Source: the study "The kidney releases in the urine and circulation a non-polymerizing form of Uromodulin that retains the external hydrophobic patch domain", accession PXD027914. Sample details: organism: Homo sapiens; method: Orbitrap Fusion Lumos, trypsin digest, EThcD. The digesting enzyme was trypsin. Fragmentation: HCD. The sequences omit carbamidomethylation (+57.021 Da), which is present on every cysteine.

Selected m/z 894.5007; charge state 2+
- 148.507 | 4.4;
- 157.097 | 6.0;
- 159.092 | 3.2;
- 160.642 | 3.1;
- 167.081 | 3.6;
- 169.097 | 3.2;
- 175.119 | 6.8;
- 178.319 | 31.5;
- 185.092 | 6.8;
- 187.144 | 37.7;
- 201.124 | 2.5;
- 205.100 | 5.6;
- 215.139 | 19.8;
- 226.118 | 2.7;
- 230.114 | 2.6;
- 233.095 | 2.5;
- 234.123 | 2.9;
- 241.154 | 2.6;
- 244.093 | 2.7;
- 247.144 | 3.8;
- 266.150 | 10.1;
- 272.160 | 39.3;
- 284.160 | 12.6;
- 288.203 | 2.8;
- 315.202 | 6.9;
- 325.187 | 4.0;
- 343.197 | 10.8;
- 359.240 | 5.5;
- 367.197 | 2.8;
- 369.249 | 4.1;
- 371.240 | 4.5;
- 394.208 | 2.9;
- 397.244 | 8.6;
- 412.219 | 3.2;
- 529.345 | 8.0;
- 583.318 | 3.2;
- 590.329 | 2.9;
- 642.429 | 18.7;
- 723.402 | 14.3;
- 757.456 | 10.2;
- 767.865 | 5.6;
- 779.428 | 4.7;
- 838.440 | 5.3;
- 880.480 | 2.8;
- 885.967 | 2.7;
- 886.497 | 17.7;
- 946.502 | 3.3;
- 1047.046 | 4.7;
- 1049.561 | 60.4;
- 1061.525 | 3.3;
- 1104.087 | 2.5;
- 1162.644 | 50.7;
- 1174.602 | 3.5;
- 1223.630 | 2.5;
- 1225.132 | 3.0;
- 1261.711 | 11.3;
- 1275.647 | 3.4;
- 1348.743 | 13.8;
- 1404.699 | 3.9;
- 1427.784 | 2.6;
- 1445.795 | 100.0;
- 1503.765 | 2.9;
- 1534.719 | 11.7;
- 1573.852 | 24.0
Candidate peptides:
* TIGAPSVIYEDLGLALR, 99%
Monoisotopic mass: 1786.9829 Da; Error: +2.2 ppm; Measured neutral mass: 1786.987 Da; Order not shown by the fragments: T1-I2, G13-L14
Labelled peaks: internal-PS-CO at 157.097; internal-PS-H2O at 167.081; internal-AP at 169.097; y1 at 175.119; internal-PS at 185.092; a2 at 187.144; b2 at 215.139; internal-GAP at 226.118; internal-PSV-H2O at 266.150; b3 at 272.160; internal-PSV at 284.160; y2 at 288.203; a4 at 315.202; b4-H2O at 325.187; b4 at 343.197; y3 at 359.240; internal-PSVI at 397.244; y5 at 529.345; y6 at 642.429; y13^2 at 723.402; y7 at 757.456; y8 at 886.497; y9 at 1049.561; y10 at 1162.644; y11 at 1261.711; y12 at 1348.743; y13-H2O at 1427.784; y13 at 1445.795; y15 at 1573.852